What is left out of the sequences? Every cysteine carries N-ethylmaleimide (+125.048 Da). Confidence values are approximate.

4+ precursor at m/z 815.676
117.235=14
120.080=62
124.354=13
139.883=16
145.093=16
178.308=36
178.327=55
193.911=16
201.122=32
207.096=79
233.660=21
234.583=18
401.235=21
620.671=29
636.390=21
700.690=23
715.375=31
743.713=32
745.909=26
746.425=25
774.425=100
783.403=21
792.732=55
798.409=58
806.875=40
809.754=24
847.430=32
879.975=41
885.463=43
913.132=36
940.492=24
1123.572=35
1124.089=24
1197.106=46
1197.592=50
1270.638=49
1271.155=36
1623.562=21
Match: LRHTKPGLLSMANAGPNTNGSQFFITTVVTS (90%)
Formula: C143H231N41O44S
Backbone bonds with an ion: 9 of 30
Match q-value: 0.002
Observed mass: 3258.675 Da
Cleavage: one end was not made by the enzyme
What each peak is:
120.080 → imm(F)
201.122 → LS internal
207.096 → y2+
401.235 → TTVV internal
620.671 → b18+++
636.390 → b5+
745.909 → b14++
774.425 → b15++
798.409 → b23+++
847.430 → b24+++
879.975 → b17++
1123.572 → b22++
1197.106 → b23++
1270.638 → b24++

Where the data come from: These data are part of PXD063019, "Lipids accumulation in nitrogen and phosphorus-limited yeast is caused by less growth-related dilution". Species listed for the study: Yarrowia lipolytica and Rhodotorula toruloides. Recorded for this sample: strain: IFO0880; material: cells; method: label-free data-dependent acquisition, Orbitrap Fusion Lumos. The sample was digested using trypsin. Ions fragmented via HCD.